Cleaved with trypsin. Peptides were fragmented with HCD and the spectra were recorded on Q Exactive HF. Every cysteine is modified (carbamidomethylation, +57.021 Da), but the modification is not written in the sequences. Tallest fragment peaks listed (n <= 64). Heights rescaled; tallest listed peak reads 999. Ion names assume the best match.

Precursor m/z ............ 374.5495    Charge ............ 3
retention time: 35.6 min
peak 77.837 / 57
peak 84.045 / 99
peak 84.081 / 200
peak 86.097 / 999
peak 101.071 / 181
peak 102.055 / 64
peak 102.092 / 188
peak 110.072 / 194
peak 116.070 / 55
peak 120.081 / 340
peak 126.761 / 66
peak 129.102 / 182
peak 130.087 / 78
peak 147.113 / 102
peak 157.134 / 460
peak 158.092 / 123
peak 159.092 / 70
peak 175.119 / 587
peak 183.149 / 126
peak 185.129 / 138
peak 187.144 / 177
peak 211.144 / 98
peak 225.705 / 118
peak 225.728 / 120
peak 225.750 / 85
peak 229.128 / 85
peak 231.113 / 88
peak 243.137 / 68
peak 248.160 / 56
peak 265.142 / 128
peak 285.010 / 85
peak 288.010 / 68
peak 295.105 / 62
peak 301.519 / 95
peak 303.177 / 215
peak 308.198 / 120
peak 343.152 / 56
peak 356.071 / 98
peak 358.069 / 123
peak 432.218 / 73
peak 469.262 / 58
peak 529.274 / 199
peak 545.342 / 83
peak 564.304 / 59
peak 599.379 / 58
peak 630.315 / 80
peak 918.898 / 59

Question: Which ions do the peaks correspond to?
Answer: 84.045 (E-H2O immonium); 86.097 (L/I immonium); 101.071 (Q immonium); 102.055 (E immonium); 157.134 (a2); 158.092 (y1-NH3); 175.119 (y1); 183.149 (int(LP-CO)); 185.129 (b2); 211.144 (int(LP)); 265.142 (y4^2); 303.177 (y2); 308.198 (int(LPP)); 432.218 (y3); 469.262 (y8^2); 529.274 (y4); 630.315 (y5)

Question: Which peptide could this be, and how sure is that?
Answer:
#1 ALPPLTPEQR 0.99

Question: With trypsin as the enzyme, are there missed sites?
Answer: It has none.

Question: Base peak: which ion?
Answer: At m/z 86.097 the ion is L/I immonium, which denotes the immonium ion of leucine or isoleucine.

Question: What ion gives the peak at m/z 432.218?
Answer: m/z 432.218, ion y3, the last 3 residues (EQR), charge 1+.